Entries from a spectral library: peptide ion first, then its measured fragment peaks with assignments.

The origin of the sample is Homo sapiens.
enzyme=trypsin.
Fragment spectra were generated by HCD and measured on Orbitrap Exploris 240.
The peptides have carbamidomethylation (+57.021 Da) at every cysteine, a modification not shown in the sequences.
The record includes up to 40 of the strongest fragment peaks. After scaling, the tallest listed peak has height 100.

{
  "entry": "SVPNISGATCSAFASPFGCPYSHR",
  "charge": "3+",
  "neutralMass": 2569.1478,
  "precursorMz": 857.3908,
  "ms2": [[183.15,6],[184.11,9,"int PN-CO"],[210.03,13],[212.10,77,"int PN"],[217.13,16,"int PF-CO"],[228.13,6,"int NI"],[245.13,7,"int PF"],[312.18,9,"y2"],[325.19,23,"int PNI"],[390.19,17],[399.21,11,"y3"],[412.22,10,"int PNIS"],[471.21,15],[475.99,17],[540.28,12,"int PNISGA"],[560.75,38,"y9^2"],[604.27,11,"y10^2"],[623.32,7],[659.33,47,"y5"],[699.29,7],[704.27,7],[819.36,9,"y6"],[870.38,7],[876.37,33,"y7"],[890.85,7],[941.42,11],[959.43,26],[1023.45,22,"y8"],[1030.44,14,"y19^2"],[1120.50,100,"y9"],[1207.53,55,"y10"],[1260.59,12],[1278.56,33,"y11"],[1280.59,10],[1425.63,16,"y12"],[1496.65,10,"y13"],[1497.69,11],[1845.79,9],[2072.66,7],[2330.36,8]]
}
How sure: very strong, 99%

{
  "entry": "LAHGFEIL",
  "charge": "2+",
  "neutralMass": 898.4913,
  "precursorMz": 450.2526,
  "ms2": [[102.05,11,"immonium E"],[110.07,28,"immonium H"],[120.08,28,"immonium F"],[129.10,6],[132.10,100,"y1"],[136.08,22],[147.11,4],[175.12,7],[187.11,4],[195.09,10,"int HG"],[197.13,5],[205.10,3,"int GF"],[209.10,7,"int AH"],[210.02,10],[245.19,7,"y2"],[246.12,4],[249.65,5],[262.15,8],[266.13,5,"int AHG"],[274.12,5],[294.12,5],[304.18,5,"b3-H2O"],[314.17,11],[322.19,27,"b3"],[334.14,3,"int GFE"],[342.16,7,"int HGF"],[379.21,13,"b4"],[413.20,3,"int AHGF"],[471.20,22,"int HGFE"],[498.28,10,"a5"],[526.28,19,"b5"],[542.24,11],[570.23,4],[584.28,5],[614.42,4],[627.33,12,"a6"],[637.30,7,"b6-H2O"],[655.32,65,"b6"],[740.41,5,"a7"],[768.40,7,"b7"]]
}
How sure: very strong, 98%